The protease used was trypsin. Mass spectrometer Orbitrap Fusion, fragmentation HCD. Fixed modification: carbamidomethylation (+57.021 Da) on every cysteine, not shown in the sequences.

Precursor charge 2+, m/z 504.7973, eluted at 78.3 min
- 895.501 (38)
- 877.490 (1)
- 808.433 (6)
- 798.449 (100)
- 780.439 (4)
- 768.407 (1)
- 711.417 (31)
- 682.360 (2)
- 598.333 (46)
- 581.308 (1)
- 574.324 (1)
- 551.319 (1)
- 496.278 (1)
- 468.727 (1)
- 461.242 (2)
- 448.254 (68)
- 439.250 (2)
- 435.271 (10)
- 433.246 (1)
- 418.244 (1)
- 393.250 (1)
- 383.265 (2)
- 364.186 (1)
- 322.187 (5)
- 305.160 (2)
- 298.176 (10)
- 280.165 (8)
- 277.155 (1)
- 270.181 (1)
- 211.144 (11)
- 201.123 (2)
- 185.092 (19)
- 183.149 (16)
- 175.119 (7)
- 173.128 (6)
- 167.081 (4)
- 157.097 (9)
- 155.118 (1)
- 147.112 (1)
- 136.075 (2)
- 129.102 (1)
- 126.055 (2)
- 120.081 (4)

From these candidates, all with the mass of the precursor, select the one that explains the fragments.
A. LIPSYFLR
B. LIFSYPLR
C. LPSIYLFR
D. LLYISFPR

Option C, LPSIYLFR.

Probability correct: 0.99
Fragment annotation:
- 175.119: y1
- 322.187: y2
- 435.271: y3
- 598.333: y4
- 711.417: y5
- 798.449: y6
- 895.501: y7
- 448.254: y7++
- 211.144: b2
- 298.176: b3
- 574.324: b5
- 305.160: y2-NH3
- 418.244: y3-NH3
- 581.308: y4-NH3
- 780.439: y6-H2O
- 877.490: y7-H2O
- 439.250: y7-H2O++
- 280.165: b3-H2O
- 393.250: b4-H2O
- 183.149: a2
- 270.181: a3
- 496.278: precursor-NH3++
- 157.097: internal PS-CO
- 167.081: internal PS-H2O
- 173.128: internal SI-CO
- 185.092: internal PS
- 201.123: internal SI
- 277.155: internal IY
- 364.186: internal SIY
- 461.242: internal PSIY
- 120.081: immonium F
- 136.075: immonium Y